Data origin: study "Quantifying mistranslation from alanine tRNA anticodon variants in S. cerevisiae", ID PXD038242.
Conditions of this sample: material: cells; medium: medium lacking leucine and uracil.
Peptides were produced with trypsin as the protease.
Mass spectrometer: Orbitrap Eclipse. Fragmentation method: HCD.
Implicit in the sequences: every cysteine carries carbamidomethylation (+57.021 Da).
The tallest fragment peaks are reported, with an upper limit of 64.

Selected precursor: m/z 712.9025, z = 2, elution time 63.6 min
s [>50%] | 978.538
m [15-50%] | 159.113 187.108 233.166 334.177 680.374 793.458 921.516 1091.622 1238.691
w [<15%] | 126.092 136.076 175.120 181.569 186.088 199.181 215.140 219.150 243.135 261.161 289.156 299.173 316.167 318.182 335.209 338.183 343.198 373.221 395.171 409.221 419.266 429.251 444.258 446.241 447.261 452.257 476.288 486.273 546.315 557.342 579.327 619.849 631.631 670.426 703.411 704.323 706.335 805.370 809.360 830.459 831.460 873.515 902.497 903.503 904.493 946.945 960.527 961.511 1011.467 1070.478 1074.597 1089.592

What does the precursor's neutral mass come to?
1423.790 Da, calculated as (m/z − 1.00728) × 2.

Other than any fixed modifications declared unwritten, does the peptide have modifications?
Yes, report acetylation on K9.

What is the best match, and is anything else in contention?
#1 SVFLGQITK[Acetyl]AYR, 99%

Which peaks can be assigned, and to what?
  978.538 y8+
  680.374 y5+
  1091.622 y9+
  334.177 b3+
  793.458 y6+
  159.113 a2+
  187.108 b2+
  921.516 y7+
  1238.691 y10+
  233.166 internal FL-CO
  579.327 y4+
  175.120 y1+
  261.161 internal FL
  961.511 y8-NH3+
  409.221 y3+
  338.183 y2+
  126.092 Imm-K(ac)-NH3
  299.173 internal LGQ
  136.076 Imm-Y
  446.241 internal FLGQ
  215.140 internal IT
  318.182 internal FLG
  904.493 y7-NH3+
  447.261 b4+
  316.167 b3-H2O+
  452.257 y7-H2O++
  1074.597 y9-NH3+
  186.088 internal GQ
  419.266 a4+
  486.273 b5-H2O+
  429.251 b4-H2O+
  903.503 y7-H2O+
  546.315 y9++
  619.849 y10++
  960.527 y8-H2O+
  343.198 internal QIT
Likely also present: LWHDQEPYYACILAPTR/3 at m/z 711.68, with y3+ 373.221, y4+ 444.258, y5+ 557.342, y6+ 670.426, b6+ 809.360, y7+ 830.459